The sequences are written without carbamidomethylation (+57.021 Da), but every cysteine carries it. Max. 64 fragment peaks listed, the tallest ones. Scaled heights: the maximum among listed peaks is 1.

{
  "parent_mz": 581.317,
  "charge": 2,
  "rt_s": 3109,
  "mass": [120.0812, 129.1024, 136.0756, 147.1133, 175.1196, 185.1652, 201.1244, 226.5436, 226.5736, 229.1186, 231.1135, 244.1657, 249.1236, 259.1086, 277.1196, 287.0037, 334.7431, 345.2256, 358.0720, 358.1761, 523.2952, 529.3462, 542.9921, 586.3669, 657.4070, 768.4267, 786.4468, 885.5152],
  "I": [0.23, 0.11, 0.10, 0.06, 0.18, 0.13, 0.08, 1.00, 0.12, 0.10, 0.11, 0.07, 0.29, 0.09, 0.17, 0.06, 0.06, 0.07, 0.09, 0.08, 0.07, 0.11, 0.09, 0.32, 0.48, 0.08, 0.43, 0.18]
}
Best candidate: EFVEAGAIAVR
Confidence: secure
Calculated mass: 1160.6190 Da | Intensity explained: 58% | Backbone bonds with an ion: 7 of 10 | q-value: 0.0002
Assignments:
657.4070 y7
786.4468 y8
586.3669 y6
249.1236 a2
120.0812 immonium F
885.5152 y9
175.1196 y1
277.1196 b2
529.3462 y5
229.1186 int VE
259.1086 b2-H2O
201.1244 int VE-CO
768.4267 y8-H2O
358.1761 b3-H2O
345.2256 y3

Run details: Taxonomy: Fomitopsis pinicola. Proteins run briefly into SDS-PAGE, excised as a single band, trypsin digested; peptides analysed by LC-MS/MS on an Orbitrap (Q-Exactive HF / Exploris 480). The peptides come from proteins digested with trypsin. Instrument = Orbitrap Exploris 480.